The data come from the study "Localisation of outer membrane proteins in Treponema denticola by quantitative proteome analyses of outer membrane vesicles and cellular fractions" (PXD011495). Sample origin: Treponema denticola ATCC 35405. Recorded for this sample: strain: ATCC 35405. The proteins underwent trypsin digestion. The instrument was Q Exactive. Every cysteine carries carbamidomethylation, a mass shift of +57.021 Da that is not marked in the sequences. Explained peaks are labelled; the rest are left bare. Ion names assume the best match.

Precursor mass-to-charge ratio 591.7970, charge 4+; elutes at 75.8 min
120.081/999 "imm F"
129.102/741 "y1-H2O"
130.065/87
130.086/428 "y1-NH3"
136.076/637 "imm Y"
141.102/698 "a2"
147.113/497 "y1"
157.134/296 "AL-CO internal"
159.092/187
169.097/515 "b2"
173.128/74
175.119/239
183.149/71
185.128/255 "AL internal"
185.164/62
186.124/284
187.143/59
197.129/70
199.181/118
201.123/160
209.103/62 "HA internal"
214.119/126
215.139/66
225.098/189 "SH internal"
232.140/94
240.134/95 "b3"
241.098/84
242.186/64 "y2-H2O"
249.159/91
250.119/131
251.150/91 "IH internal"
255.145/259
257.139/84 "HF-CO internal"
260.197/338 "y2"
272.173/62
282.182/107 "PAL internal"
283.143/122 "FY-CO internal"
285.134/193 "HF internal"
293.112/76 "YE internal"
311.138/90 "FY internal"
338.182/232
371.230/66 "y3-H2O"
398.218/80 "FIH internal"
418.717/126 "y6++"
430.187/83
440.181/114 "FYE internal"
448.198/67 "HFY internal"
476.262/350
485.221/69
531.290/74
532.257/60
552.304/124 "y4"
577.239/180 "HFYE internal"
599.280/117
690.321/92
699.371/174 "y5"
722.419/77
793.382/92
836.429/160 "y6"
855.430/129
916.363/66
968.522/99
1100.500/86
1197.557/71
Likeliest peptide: APALYSHADNLDFIHFYEIK
How sure: fairly confident
Modified residues: none; Mass error: +0.1 ppm; Bonds covered: 7 of 19